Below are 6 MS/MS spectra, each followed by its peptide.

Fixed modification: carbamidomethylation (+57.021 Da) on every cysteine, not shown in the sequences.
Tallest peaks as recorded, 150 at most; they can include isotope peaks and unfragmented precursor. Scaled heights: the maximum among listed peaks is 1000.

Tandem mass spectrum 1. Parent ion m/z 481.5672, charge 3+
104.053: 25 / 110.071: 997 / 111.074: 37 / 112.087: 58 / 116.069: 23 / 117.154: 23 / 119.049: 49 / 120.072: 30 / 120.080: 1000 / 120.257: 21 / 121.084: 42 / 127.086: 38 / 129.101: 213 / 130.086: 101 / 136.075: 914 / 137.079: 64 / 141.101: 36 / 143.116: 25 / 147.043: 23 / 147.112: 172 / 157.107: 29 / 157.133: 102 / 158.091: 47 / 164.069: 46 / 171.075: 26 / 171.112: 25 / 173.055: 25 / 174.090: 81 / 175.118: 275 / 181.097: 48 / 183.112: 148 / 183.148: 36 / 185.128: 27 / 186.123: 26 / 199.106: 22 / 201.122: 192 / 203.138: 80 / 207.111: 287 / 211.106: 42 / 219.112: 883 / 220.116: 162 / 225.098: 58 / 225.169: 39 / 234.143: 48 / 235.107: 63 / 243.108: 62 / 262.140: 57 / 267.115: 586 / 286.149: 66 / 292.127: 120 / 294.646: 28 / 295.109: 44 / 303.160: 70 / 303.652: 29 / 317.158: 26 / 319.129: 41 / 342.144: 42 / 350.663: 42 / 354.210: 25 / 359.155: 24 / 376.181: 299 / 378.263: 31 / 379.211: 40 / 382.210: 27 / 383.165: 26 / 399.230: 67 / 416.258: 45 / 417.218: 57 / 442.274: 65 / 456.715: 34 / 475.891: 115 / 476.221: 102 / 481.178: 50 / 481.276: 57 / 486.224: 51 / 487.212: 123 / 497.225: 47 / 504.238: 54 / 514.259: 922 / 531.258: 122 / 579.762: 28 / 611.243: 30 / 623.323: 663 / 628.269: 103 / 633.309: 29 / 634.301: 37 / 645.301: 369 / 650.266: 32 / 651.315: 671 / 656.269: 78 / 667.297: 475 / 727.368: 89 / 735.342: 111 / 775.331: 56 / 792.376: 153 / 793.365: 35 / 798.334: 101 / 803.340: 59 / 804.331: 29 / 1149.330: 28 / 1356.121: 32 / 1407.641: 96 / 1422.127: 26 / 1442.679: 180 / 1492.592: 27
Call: RLEDHFNNNQR
Chance of being right: 99%
Alternatives: n/a
Monoisotopic mass: 1441.6811 Da | Mass error: -0.9 ppm | Backbone bonds with an ion: 7 of 10 | Neutral mass: 1441.680 Da
Ions assigned: 120.08 immonium F, 110.07 immonium H, 514.26 b4, 651.32 b5, 623.32 a5, 645.30 y5, 175.12 y1, 1442.68 precursor, 792.38 y6, 531.26 y4, 475.89 precursor-NH3+++, 628.27 y5-NH3, 476.22 precursor-NH3+++ 13C, 399.23 b3, 286.15 y2-NH3, 112.09 immonium R-NH3, 417.22 y3, 775.33 y6-NH3, 158.09 y1-NH3, 497.23 b4-NH3, 121.08 immonium F 13C, 127.09 b2-NH3++, 634.30 b5-NH3, 111.07 immonium H 13C, 456.72 b7++, 633.31 b5-H2O, 157.11 y1-H2O, 382.21 b3-NH3, 317.16 b5-H2O++

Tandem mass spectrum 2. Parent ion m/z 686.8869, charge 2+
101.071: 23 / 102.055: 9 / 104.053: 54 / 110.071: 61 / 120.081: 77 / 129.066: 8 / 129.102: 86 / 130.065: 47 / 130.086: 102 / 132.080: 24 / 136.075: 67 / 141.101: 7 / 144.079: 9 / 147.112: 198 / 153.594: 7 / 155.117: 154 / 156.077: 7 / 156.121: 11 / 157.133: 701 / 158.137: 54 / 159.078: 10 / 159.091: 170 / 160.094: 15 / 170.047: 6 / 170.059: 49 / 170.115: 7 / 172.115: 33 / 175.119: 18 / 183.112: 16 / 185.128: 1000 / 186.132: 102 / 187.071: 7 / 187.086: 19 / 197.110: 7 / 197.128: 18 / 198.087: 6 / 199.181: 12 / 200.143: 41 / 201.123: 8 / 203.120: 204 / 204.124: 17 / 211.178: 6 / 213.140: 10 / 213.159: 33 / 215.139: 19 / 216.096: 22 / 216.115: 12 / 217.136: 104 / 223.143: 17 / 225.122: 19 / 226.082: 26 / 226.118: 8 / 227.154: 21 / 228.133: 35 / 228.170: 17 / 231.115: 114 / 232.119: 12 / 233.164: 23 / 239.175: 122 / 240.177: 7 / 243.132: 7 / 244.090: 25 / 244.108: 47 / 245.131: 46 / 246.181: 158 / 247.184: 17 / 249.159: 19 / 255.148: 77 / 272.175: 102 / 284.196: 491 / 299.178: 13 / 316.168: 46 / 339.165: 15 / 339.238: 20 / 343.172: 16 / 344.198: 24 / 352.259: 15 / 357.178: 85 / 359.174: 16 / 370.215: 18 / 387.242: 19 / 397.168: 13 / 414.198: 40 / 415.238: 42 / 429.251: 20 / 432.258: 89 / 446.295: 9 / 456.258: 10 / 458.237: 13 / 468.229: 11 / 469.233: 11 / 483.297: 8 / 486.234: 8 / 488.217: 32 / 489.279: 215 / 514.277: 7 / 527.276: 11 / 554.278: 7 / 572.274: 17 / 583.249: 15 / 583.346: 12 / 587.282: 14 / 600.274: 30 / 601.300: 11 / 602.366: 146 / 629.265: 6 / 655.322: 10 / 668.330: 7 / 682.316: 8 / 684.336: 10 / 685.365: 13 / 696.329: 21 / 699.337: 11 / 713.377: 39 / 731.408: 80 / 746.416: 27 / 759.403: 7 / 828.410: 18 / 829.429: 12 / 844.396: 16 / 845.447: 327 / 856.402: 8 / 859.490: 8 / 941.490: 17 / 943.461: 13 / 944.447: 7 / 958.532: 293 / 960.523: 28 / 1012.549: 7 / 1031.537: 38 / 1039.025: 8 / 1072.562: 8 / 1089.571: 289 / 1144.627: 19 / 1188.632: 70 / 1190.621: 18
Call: ALVMLNELGWVK
Chance of being right: 99%
Alternatives: n/a
Monoisotopic mass: 1371.7584 Da | Mass error: +0.6 ppm | Backbone bonds with an ion: 10 of 11 | Neutral mass: 1371.759 Da
Ions assigned: 185.13 b2, 157.13 a2, 284.20 b3, 845.45 y7, 958.53 y8, 1089.57 y9, 489.28 y4, 203.12 internal VM-CO, 147.11 y1, 159.09 immonium W, 246.18 y2, 602.37 y5, 231.12 internal VM, 217.14 internal ML-CO, 186.13 b2 13C, 130.09 y1-NH3, 432.26 y3, 129.10 y1-H2O, 357.18 internal LNE, 731.41 y6, 1188.63 y10, 158.14 a2 13C, 104.05 immonium M, 244.11 internal GW, 245.13 internal ML, 415.24 b4, 414.20 internal NELG, 228.13 internal LN, 213.16 internal LV, 488.22 internal MLNE, 226.08 internal NE-H2O, 244.09 internal NE, 344.20 internal LVM, 216.10 internal NE-CO, 387.24 a4, 215.14 internal EL-CO, 225.12 internal EL-H2O, 204.12 internal VM-CO 13C, 228.17 y2-H2O, 247.18 y2 13C, 359.17 internal MLN, 339.17 internal LNE-H2O, 160.09 immonium W 13C, 232.12 internal VM 13C, 216.12 internal GW-CO, 456.26 internal LGWV, 102.06 immonium E, 486.23 internal ELGW, 243.13 internal EL

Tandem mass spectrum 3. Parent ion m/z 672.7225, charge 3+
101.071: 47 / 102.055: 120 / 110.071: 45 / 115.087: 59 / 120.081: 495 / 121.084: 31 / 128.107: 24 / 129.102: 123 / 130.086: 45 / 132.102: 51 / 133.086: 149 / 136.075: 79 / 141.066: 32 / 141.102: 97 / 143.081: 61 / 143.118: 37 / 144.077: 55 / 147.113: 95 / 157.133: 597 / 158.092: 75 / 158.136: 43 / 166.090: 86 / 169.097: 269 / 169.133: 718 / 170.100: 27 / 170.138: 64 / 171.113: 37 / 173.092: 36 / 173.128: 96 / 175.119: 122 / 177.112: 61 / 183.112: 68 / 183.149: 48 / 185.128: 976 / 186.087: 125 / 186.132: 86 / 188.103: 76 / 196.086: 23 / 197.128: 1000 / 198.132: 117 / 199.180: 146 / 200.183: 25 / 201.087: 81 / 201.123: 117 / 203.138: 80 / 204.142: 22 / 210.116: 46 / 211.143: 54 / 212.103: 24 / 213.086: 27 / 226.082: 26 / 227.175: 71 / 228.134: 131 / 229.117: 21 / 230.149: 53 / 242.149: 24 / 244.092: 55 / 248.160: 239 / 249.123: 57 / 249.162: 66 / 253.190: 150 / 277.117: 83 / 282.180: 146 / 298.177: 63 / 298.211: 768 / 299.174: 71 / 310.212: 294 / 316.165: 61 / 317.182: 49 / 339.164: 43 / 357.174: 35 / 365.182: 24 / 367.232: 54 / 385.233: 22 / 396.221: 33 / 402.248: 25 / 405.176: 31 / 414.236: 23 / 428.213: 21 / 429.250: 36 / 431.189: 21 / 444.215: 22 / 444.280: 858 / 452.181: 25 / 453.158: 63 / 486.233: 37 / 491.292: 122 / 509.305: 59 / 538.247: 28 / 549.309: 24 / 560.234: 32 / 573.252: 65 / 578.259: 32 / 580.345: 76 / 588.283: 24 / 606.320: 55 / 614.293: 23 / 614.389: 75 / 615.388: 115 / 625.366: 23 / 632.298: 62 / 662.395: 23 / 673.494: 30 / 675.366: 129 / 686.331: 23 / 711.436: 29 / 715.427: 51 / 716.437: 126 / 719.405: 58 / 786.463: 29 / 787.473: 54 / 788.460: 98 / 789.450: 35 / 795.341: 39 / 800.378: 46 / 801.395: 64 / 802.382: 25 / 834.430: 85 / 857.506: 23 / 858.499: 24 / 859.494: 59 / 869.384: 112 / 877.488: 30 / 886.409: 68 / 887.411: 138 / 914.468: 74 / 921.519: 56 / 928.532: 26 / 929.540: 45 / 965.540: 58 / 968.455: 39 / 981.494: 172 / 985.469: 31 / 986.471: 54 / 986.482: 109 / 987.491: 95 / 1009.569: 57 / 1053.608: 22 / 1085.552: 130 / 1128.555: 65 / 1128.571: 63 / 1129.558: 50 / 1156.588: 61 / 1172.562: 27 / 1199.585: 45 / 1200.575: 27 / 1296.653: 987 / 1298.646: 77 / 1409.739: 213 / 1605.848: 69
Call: AILIPVLPAFFDIDSTKR
Chance of being right: 99%
Alternatives: n/a
Monoisotopic mass: 2015.1455 Da | Mass error: +0.1 ppm | Backbone bonds with an ion: 12 of 17 | Neutral mass: 2015.146 Da
Ions assigned: 1296.65 y11, 185.13 b2, 298.21 b3, 157.13 a2, 120.08 immonium F, 310.21 internal IPV, 1409.74 y12, 981.49 y8, 282.18 internal LPA, 491.29 y4, 175.12 y1, 186.13 b2 13C, 834.43 y7, 158.09 y1-NH3, 1605.85 y14, 1128.57 y9, 316.17 internal PAF, 719.41 y6, 921.52 b17++, 606.32 y5, 317.18 internal STK, 158.14 a2 13C, 429.25 internal LPAF, 578.26 internal PAFFD, 121.08 immonium F 13C, 625.37 internal PVLPAF

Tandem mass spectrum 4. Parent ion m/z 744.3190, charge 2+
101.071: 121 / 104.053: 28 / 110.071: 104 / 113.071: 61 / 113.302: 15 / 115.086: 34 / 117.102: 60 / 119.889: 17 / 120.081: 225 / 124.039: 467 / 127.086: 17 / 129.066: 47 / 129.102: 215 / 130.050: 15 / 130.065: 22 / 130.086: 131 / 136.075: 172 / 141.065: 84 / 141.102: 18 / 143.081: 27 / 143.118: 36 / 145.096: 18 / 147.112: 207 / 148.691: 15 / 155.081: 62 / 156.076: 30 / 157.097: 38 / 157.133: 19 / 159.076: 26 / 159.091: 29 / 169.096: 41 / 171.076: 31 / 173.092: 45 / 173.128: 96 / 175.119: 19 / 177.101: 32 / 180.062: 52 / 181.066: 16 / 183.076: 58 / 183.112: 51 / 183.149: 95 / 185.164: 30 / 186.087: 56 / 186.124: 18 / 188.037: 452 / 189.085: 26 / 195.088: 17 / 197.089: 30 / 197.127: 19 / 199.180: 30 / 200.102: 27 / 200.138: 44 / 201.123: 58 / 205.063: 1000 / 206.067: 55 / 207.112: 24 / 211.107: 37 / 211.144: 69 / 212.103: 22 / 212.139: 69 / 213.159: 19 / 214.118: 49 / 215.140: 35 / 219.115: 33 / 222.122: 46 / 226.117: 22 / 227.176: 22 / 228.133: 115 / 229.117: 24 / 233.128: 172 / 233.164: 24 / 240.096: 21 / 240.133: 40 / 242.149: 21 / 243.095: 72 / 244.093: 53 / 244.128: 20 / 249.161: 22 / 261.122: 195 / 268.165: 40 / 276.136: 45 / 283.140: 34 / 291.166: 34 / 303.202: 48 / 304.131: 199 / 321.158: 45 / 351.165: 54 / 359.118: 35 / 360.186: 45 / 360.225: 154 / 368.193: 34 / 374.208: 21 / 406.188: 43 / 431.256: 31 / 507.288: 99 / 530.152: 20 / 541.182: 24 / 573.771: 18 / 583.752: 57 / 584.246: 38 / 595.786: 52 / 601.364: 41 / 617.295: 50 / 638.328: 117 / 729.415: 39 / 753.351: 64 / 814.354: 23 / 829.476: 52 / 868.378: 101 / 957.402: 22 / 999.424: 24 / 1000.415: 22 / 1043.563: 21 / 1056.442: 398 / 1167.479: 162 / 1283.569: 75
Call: GM(+15.99)VQGMDDMFGGVK
Chance of being right: 99%
Alternatives: n/a
Monoisotopic mass: 1486.6255 Da | Mass error: -1.4 ppm | Backbone bonds with an ion: 11 of 13 | Neutral mass: 1486.623 Da
Ions assigned: 205.06 b2, 1056.44 y10, 120.08 immonium F, 129.10 y1-H2O, 147.11 y1, 304.13 b3, 1167.48 y11-NH3, 360.23 y4, 130.09 y1-NH3, 101.07 immonium Q, 638.33 y6, 868.38 y8, 507.29 y5, 141.07 b2-CH4SO, 1283.57 y12, 753.35 y7, 583.75 y11-H2O++, 206.07 b2 13C, 214.12 internal GGV, 303.20 y3, 276.14 a3, 240.13 b3-CH4SO, 584.25 y11-NH3++, 368.19 b4-CH4SO, 104.05 immonium M, 999.42 y9

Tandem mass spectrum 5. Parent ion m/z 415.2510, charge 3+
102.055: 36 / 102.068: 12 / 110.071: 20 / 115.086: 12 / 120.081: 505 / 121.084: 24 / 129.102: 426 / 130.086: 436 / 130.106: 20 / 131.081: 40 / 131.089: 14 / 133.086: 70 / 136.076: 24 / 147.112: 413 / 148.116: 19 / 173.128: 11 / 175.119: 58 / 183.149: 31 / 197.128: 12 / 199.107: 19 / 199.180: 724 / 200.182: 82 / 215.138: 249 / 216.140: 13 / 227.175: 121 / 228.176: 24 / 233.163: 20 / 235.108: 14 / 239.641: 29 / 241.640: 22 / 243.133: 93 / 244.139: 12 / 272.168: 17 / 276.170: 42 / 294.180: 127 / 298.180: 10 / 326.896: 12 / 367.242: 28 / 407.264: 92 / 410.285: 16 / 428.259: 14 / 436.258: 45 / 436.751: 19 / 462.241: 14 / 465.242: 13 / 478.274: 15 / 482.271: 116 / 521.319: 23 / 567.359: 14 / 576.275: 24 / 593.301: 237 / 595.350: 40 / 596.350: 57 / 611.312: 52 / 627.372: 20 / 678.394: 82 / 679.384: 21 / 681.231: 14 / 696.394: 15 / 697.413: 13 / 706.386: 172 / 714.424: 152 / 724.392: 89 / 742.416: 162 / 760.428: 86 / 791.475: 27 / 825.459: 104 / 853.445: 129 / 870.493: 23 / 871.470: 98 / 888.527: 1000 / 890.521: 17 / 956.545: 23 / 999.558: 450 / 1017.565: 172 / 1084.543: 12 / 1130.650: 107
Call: LIEPLRDLFK
Chance of being right: 99%
Alternatives: n/a
Monoisotopic mass: 1242.7336 Da | Mass error: -2.0 ppm | Backbone bonds with an ion: 8 of 9 | Neutral mass: 1242.731 Da
Ions assigned: 888.53 y7, 199.18 a2, 120.08 immonium F, 999.56 y8-H2O, 130.09 y1-NH3, 129.10 y1-H2O, 147.11 y1, 215.14 internal IE-CO, 1017.57 y8, 294.18 y2, 227.18 b2, 482.27 internal PLRD, 1130.65 y9, 243.13 internal IE, 407.26 y3, 678.39 y5, 200.18 a2 13C, 436.26 y7-NH3++, 276.17 y2-H2O, 595.35 internal PLRDL, 102.06 immonium E, 367.24 internal PLR, 791.48 y6, 121.08 immonium F 13C, 228.18 b2 13C, 130.11 y1-H2O 13C, 148.12 y1 13C, 131.09 y1-NH3 13C, 216.14 internal IE-CO 13C, 244.14 internal IE 13C

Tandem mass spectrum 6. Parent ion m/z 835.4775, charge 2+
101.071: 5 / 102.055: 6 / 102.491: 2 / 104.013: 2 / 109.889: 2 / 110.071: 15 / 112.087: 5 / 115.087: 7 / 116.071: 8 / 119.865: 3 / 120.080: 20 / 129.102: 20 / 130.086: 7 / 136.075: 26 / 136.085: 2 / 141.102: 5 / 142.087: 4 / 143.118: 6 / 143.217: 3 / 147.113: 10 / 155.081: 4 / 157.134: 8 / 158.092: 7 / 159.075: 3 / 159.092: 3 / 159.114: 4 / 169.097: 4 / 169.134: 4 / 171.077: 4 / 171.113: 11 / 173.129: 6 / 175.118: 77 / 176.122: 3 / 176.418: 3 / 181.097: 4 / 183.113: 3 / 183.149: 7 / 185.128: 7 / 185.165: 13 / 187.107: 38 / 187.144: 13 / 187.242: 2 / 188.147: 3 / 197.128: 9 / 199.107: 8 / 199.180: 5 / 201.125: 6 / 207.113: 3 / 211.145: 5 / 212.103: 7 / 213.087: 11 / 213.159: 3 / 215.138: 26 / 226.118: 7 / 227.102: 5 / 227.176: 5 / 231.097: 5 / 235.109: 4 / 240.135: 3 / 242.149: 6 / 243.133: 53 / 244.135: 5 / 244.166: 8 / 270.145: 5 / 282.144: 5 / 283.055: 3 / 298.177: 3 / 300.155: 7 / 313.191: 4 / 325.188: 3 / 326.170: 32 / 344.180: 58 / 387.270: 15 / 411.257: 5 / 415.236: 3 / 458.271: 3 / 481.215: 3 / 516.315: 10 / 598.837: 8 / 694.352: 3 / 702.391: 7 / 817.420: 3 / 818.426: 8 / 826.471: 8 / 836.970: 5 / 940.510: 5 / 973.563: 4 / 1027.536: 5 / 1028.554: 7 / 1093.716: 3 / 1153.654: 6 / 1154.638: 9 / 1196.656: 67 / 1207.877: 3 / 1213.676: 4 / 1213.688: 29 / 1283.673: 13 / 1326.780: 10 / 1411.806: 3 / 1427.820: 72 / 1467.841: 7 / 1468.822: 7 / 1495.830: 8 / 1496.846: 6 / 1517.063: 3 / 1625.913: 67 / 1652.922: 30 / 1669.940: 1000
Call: IETLPTTIREEIVR
Chance of being right: 90%
Alternatives: n/a
Monoisotopic mass: 1668.9410 Da | Mass error: -0.4 ppm | Backbone bonds with an ion: 6 of 13 | Neutral mass: 1668.940 Da
Ions assigned: 1669.94 precursor, 175.12 y1, 1427.82 y12, 1196.66 y10-NH3, 344.18 b3, 243.13 b2, 326.17 b3-H2O, 1213.69 y10, 215.14 a2, 387.27 y3, 1283.67 b11, 516.32 y4, 1326.78 y11, 1154.64 b10, 826.47 precursor-H2O++, 1495.83 b13, 598.84 y10-NH3++, 300.16 internal PTT, 158.09 y1-NH3, 1467.84 a13, 102.06 immonium E, 1496.85 b13 13C, 112.09 immonium R-NH3, 244.14 b2 13C, 282.14 internal PTT-H2O, 176.12 y1 13C

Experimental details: Protease for the digest: trypsin. Spectra from Q Exactive. The software merged each recognised isotope cluster into one peak at charge 1.